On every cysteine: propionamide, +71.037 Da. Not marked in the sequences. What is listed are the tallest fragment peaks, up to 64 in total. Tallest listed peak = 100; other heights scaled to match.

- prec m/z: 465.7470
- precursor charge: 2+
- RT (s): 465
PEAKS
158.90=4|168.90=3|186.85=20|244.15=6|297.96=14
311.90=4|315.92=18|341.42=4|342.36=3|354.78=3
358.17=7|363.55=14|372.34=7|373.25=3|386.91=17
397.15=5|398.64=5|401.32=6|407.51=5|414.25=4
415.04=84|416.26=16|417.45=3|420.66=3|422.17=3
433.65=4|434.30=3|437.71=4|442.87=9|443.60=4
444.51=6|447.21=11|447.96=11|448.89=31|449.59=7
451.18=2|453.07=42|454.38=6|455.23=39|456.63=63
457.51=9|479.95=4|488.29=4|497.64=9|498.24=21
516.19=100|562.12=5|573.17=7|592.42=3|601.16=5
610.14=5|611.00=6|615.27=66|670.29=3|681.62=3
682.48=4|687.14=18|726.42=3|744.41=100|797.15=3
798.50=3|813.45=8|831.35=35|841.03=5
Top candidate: VSEVTGNPK, probability 0.99
Molecular formula: C39H67N11O15
Precursor mass error: -2.5 ppm
Share of listed intensity explained: 62%
Backbone bonds with an ion: 7 of 8
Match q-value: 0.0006
Protein: Hydrogenase iron-sulfur subunit (Defa_00590, A0ABQ0E4F5)
Position in protein: 206-214
Species: Desulfovibrio falkowii
Measured neutral mass: 929.479 Da
Residues the ladder does not order: P8-K9
Labelled peaks: 244.15 is y2, 358.17 is y3, 415.04 is y4, 516.19 is y5, 615.27 is y6, 744.41 is y7, 831.35 is y8, 186.85 is b2, 315.92 is b3, 573.17 is b6, 687.14 is b7, 363.55 is y7-H2O++, 168.90 is b2-H2O, 297.96 is b3-H2O, 670.29 is b7-NH3, 498.24 is b5-H2O or y5-H2O, 456.63 is precursor-H2O++

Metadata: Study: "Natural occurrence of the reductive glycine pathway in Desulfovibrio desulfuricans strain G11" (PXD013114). Sample: Desulfovibrio falkowii. Tests whether Desulfovibrio desulfuricans strain G11 fixes CO2 through the reductive glycine pathway. Label-free proteomes of cells grown autotrophically (H2/CO2/sulphate) were compared with cells grown heterotrophically with added acetate (acetate/H2/CO2/sulphate), in biological replicates; only two heterotrophic runs are in this set. Sample conditions: strain: G11 (DSM 7057); material: cells; medium: heterotrophic (acetate/H2/CO2/sulphate); time: late exponential phase. The proteins were cleaved with trypsin. Note that the data were acquired on LTQ Orbitrap with CID fragmentation. Fragment tolerance: 0.5 m/z.